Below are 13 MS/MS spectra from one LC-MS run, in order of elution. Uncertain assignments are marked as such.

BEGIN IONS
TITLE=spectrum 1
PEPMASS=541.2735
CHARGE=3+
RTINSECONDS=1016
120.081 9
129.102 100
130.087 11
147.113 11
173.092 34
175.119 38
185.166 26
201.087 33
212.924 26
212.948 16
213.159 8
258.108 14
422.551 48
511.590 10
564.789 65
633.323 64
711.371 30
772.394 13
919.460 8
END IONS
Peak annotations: none made
Proposed peptides: no confident match

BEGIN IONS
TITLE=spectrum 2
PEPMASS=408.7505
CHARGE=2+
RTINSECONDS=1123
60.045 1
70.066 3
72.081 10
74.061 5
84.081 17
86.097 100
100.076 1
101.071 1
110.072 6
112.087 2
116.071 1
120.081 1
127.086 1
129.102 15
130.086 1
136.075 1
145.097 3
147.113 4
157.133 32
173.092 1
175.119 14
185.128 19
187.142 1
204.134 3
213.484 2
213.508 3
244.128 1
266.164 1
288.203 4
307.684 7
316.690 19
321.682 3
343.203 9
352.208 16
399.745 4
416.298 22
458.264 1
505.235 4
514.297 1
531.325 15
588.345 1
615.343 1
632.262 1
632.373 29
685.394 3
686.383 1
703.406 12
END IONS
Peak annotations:
- 175.119: y1
- 288.203: y2
- 416.298: y3
- 531.325: y4
- 266.164: y4++
- 632.373: y5
- 316.690: y5++
- 703.406: y6
- 352.208: y6++
- 185.128: b2
- 514.297: y4-NH3
- 615.343: y5-NH3
- 307.684: y5-H2O++
- 685.394: y6-H2O
- 686.383: y6-NH3
- 343.203: y6-H2O++
- 157.133: a2
- 399.745: prec-H2O++
- 145.097: int AT-CO
- 173.092: int AT
- 244.128: int DK
- 458.264: int TDKL
- 74.061: immonium T
- 84.081: immonium K-NH3
- 86.097: immonium L/I
- 112.087: immonium R-NH3
Proposed peptides: {"LATDKLR": "95%"}
Mods: none | Intensity explained: 84%

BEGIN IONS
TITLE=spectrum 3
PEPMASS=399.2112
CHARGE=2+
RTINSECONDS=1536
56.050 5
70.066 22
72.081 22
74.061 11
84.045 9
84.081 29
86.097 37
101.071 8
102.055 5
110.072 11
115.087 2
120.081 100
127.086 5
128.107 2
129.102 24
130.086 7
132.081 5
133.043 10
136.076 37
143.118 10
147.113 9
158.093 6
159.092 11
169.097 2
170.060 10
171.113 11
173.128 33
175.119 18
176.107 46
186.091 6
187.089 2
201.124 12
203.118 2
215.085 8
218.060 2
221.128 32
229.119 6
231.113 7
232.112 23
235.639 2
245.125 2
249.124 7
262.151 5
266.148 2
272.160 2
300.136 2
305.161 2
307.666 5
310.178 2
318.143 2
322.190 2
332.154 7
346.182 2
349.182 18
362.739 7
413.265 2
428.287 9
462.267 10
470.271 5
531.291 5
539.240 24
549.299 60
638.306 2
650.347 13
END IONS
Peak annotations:
- 175.119: y1
- 262.151: y2
- 349.182: y3
- 462.267: y4
- 549.299: y5
- 650.347: y6
- 249.124: b2
- 158.093: y1-NH3
- 245.125: y2-NH3
- 332.154: y3-NH3
- 531.291: y5-H2O
- 266.148: y5-H2O++
- 231.113: b2-H2O
- 318.143: b3-H2O
- 221.128: a2
- 173.128: int SL-CO
- 201.124: int SL
- 74.061: immonium T
- 86.097: immonium L/I
- 120.081: immonium F
Proposed peptides: {"FTSLSSR": "98%"}
Mods: none | Intensity explained: 48%

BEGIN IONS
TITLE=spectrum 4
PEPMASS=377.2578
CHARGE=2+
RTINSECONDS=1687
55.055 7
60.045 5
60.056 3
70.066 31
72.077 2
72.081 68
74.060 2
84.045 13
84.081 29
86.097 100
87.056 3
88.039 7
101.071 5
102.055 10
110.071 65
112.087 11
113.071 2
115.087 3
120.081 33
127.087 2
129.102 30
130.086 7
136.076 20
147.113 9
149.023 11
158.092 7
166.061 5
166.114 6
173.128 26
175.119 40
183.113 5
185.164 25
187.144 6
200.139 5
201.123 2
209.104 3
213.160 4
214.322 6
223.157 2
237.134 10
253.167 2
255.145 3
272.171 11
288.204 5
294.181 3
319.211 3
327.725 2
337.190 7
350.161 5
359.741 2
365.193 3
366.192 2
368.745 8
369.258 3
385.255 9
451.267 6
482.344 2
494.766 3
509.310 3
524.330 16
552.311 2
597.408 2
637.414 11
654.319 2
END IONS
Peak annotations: none made
Proposed peptides: no peptide assigned

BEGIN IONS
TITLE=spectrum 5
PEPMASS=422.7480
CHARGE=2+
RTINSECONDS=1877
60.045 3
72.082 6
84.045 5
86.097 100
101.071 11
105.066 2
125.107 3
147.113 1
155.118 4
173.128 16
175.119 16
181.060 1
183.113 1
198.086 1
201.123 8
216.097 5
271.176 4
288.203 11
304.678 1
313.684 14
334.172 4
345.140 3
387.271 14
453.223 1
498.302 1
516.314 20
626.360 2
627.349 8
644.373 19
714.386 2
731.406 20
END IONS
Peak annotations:
- 175.119: y1
- 288.203: y2
- 387.271: y3
- 516.314: y4
- 644.373: y5
- 731.406: y6
- 201.123: b2
- 271.176: y2-NH3
- 498.302: y4-H2O
- 626.360: y5-H2O
- 627.349: y5-NH3
- 313.684: y5-H2O++
- 183.113: b2-H2O
- 173.128: a2
- 198.086: int SQ-H2O
- 216.097: int SQ
- 345.140: int SQE
- 60.045: immonium S
- 72.082: immonium V
- 84.045: immonium E-H2O
- 86.097: immonium L/I
- 101.071: immonium Q
Proposed peptides: {"LSQEVLR": "98%"}
Mods: none | Intensity explained: 94%

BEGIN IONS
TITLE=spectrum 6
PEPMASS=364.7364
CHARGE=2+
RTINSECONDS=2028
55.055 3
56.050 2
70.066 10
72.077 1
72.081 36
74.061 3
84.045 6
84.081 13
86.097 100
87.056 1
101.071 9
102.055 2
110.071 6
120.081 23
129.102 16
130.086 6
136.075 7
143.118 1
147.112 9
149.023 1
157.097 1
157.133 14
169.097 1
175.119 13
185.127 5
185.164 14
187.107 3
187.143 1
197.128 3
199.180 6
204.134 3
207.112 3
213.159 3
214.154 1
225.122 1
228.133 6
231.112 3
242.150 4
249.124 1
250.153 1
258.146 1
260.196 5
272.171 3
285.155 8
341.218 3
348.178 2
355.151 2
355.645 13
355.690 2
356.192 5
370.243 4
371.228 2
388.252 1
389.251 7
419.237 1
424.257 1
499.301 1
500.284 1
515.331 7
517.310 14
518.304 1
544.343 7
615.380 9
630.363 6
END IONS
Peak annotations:
- 147.112: y1
- 260.196: y2
- 388.252: y3
- 544.343: y5
- 615.380: y6
- 185.127: b2
- 242.150: b3
- 341.218: b4
- 129.102: y1-H2O
- 130.086: y1-NH3
- 370.243: y3-H2O
- 371.228: y3-NH3
- 157.133: a2
- 214.154: a3
- 157.097: int GV
- 228.133: int VQ
- 285.155: int GVQ
- 356.192: int AGVQ
- 72.081: immonium V
- 84.045: immonium Q-NH3
- 84.081: immonium K-NH3
- 86.097: immonium L/I
- 101.071: immonium Q
Proposed peptides: {"LAGVQIK": "90%"}
Mods: none | Intensity explained: 60%

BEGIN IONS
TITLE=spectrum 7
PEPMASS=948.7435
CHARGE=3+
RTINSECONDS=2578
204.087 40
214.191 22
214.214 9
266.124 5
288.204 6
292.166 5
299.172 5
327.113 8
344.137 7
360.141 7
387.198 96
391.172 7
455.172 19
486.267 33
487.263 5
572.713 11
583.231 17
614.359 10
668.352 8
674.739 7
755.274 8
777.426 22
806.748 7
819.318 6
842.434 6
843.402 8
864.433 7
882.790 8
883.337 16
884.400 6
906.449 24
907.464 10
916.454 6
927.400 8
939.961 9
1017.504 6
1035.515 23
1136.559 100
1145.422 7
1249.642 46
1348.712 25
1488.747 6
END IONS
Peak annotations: none made
Proposed peptides: unidentified

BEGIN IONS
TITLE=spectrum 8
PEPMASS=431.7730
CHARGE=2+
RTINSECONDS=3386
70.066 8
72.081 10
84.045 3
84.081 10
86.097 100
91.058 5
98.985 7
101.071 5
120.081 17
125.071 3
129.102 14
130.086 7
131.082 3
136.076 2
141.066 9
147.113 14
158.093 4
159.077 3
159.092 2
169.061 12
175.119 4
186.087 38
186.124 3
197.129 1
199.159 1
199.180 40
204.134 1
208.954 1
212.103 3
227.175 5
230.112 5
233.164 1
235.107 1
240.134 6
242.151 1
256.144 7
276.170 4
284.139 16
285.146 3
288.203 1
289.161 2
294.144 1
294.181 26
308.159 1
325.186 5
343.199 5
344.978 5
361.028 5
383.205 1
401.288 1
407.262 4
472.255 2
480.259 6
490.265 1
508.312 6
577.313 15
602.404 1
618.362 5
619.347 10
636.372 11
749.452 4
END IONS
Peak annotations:
- 147.113: y1
- 294.181: y2
- 407.262: y3
- 508.312: y4
- 636.372: y5
- 749.452: y6
- 227.175: b2
- 129.102: y1-H2O
- 130.086: y1-NH3
- 276.170: y2-H2O
- 618.362: y5-H2O
- 619.347: y5-NH3
- 199.180: a2
- 212.103: int QT-H2O
- 230.112: int QT
- 242.151: int IQ
- 325.186: int IQT-H2O
- 343.199: int IQT
- 490.265: int QTLF
- 84.045: immonium Q-NH3
- 84.081: immonium K-NH3
- 86.097: immonium L/I
- 101.071: immonium Q
- 120.081: immonium F
Proposed peptides: {"LIQTLFK": "98%"}
Mods: none | Intensity explained: 61%

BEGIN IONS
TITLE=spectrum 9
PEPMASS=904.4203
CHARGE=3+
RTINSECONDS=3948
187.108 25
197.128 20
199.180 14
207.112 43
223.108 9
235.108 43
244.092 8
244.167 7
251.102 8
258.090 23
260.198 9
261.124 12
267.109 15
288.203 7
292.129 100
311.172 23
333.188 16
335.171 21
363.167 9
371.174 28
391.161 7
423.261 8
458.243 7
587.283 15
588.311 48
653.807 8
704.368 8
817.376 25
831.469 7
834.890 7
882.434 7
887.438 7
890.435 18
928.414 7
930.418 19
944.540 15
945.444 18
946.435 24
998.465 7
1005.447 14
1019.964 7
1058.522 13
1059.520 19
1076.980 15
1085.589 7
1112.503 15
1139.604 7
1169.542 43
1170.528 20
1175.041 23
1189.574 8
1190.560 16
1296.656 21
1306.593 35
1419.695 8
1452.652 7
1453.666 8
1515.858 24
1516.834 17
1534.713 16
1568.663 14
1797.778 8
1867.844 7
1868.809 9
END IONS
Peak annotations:
- 704.368: y5
- 890.435: y7
- 1005.447: y8
- 1453.666: y12
- 1568.663: y13
- 1867.844: y16
- 187.108: b2
Proposed peptides: {"SVSSPC[+57.0215]LIAEVDSFDVDGEHEYKK": "80%"}

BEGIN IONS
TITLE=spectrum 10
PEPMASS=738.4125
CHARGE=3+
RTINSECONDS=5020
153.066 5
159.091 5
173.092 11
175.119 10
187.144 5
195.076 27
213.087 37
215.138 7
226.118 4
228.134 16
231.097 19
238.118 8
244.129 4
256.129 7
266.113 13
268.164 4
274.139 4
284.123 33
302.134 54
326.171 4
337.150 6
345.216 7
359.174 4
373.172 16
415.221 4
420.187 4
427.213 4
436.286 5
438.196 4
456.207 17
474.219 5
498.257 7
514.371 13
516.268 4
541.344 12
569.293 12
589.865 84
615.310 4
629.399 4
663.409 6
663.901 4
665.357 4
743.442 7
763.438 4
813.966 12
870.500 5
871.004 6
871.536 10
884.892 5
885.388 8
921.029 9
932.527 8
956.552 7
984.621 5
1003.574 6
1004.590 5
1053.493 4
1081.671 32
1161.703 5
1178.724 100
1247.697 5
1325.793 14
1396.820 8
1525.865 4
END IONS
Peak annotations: none made
Proposed peptides: no reliable match

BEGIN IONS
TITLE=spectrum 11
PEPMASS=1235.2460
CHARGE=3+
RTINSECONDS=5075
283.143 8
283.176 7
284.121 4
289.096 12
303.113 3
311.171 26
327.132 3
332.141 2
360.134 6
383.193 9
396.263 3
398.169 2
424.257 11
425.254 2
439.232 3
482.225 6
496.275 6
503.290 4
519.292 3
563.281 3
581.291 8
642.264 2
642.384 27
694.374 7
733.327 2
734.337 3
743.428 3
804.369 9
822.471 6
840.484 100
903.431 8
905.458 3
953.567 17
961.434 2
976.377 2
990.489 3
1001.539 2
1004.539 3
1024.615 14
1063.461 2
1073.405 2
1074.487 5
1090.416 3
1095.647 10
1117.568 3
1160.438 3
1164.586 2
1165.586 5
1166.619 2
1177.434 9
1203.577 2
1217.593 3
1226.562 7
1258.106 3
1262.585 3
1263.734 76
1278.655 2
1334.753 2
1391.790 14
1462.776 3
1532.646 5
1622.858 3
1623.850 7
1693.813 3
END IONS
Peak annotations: none made
Proposed peptides: no reliable match

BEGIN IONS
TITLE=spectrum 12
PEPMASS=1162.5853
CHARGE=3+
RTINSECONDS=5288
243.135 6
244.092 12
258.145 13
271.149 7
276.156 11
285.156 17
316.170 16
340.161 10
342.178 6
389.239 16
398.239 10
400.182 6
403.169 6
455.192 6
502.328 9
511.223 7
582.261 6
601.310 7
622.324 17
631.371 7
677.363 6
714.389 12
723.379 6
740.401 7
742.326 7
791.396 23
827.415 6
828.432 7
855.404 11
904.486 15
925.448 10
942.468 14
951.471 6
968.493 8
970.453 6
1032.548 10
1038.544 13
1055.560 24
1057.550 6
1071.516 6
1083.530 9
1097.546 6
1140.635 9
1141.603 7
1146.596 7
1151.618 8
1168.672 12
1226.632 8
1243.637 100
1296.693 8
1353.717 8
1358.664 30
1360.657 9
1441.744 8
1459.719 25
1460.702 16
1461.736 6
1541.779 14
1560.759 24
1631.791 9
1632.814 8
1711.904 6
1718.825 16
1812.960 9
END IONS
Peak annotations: none made
Proposed peptides: no reliable match

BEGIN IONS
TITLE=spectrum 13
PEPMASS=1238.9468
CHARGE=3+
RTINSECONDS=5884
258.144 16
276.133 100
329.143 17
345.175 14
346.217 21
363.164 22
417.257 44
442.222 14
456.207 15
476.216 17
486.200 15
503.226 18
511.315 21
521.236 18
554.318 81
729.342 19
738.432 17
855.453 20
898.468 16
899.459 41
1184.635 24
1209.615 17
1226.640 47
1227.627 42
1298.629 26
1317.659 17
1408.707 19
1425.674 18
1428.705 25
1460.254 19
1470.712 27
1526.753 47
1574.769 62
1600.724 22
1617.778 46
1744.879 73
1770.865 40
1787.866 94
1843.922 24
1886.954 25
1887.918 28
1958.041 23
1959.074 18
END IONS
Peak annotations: none made
Proposed peptides: unknown

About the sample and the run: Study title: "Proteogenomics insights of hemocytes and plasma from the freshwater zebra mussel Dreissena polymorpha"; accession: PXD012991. Taxonomy: Dreissena polymorpha. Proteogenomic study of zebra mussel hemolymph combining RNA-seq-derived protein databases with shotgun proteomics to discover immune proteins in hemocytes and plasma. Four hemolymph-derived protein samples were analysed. The proteins had been digested by trypsin. Run on Q Exactive.